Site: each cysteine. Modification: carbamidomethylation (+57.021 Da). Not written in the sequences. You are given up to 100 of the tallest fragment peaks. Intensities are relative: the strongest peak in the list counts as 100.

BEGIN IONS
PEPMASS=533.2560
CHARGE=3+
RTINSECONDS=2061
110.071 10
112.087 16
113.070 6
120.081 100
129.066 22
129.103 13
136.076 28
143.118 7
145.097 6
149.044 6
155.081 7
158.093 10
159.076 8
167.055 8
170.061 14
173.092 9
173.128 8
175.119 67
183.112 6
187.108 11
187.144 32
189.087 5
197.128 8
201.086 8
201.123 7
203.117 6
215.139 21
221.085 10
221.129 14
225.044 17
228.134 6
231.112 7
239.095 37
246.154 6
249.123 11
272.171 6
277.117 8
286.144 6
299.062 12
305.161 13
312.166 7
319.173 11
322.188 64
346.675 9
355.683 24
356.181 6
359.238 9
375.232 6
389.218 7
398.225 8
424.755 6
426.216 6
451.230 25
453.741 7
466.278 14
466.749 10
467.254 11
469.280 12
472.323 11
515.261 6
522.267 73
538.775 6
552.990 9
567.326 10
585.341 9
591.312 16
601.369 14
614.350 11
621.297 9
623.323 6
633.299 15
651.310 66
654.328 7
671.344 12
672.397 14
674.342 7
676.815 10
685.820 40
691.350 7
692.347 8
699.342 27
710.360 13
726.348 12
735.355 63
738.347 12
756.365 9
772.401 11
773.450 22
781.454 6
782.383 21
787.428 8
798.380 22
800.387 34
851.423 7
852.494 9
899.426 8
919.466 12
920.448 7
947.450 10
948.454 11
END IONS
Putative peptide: GAVERGETFEAEFR
Reliability: secure
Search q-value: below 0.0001 | Source protein: PAS domain-containing protein (FRAAL5693, Q0RDZ1) | Residues: 188-201 | Species: Frankia alni | Order taken from the database: G1-A2, R5-E7
Peak labels: Imm-R-NH3 at 112.087, Imm-F at 120.081, b(2) at 129.066, y(1)-NH3 at 158.093, int(EA-CO) at 173.092, y(1) at 175.119, int(EA) at 201.086, int(TF-CO) at 221.129, b(3) at 228.134, int(TF-H2O) at 231.112, int(TF) at 249.123, int(FE) at 277.117, y(2)-NH3 at 305.161, y(2) at 322.188, y(3) at 451.230, y(4) at 522.267, y(10)^2 at 621.297, y(5)-H2O at 633.299, y(5) at 651.310, a(7) at 671.344, y(11)-H2O^2 at 676.815, y(11)^2 at 685.820, b(7) at 699.342, y(12)-H2O^2 at 726.348, y(12)^2 at 735.355, a(8) at 772.401, b(8)-H2O at 782.383, y(6) at 798.380, b(8) at 800.387, y(7) at 899.426, a(9) at 919.466, b(9) at 947.450, b(9) isotope at 948.454

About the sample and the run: The origin of the sample is Frankia alni ACN14a. Experimental condition: strain: ACN14a. The digest was prepared with trypsin. The instrument was Q Exactive.